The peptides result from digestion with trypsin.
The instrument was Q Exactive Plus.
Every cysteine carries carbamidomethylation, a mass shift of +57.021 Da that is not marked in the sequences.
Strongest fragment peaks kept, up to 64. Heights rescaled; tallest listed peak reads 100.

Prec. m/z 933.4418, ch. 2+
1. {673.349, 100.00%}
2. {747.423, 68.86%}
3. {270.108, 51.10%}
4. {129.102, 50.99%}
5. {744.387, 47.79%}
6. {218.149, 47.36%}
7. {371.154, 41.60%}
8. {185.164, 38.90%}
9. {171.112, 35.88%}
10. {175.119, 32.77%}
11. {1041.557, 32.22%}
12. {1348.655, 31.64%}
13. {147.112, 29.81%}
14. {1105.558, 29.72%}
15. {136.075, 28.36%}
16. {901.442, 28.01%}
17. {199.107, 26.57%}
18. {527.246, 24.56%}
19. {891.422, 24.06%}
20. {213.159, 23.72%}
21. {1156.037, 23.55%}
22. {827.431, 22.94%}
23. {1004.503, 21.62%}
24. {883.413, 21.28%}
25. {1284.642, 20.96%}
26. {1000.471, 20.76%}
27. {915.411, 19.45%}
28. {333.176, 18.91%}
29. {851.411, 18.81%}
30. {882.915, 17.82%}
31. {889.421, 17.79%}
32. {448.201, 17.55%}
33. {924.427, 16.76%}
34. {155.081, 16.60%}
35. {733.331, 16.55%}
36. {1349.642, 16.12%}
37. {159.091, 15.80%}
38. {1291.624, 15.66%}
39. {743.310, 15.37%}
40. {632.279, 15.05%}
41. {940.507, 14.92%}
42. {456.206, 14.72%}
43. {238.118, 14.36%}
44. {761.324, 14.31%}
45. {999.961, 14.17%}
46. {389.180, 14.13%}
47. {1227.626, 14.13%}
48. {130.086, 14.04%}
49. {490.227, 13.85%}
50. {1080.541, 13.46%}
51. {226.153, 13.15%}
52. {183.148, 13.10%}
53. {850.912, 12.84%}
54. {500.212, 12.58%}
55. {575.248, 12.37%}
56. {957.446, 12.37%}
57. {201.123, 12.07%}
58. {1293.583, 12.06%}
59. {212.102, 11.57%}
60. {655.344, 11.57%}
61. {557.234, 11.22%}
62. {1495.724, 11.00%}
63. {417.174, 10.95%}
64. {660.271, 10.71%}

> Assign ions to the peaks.
147.11 is y1, 218.15 is y2, 333.18 is y3, 448.20 is y4, 673.35 is y6, 744.39 is y7, 891.42 is y8, 1004.50 is y9, 1105.56 is y10, 1291.62 is y11, 1348.66 is y12, 1495.72 is y13, 882.92 is y16++, 199.11 is b2, 371.15 is b4, 575.25 is b6, 761.32 is b7, 129.10 is y1-H2O, 130.09 is y1-NH3, 201.12 is y2-NH3, 655.34 is y6-H2O, 940.51 is y9-CH4SO, 1041.56 is y10-CH4SO, 1227.63 is y11-CH4SO, 850.91 is y16-CH4SO++, 238.12 is b3-H2O, 500.21 is b5-H2O, 557.23 is b6-H2O, 743.31 is b7-H2O, 957.45 is b9-H2O, 171.11 is a2, 733.33 is a7, 901.44 is parent-CH4SO++, 924.43 is parent-H2O++, 155.08 is int(PG), 226.15 is int(PK), 270.11 is int(PGD), 417.17 is int(PGDF), 456.21 is int(PKDD), 527.25 is int(PKDDA), 660.27 is int(PGDFGW), 159.09 is imm(W), 851.41 is y16-CH4SO++ isotope, 883.41 is y16++ isotope

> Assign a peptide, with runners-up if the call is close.
TPGDFGWTLM(+15.99)APKDDAK
P(correct): 0.99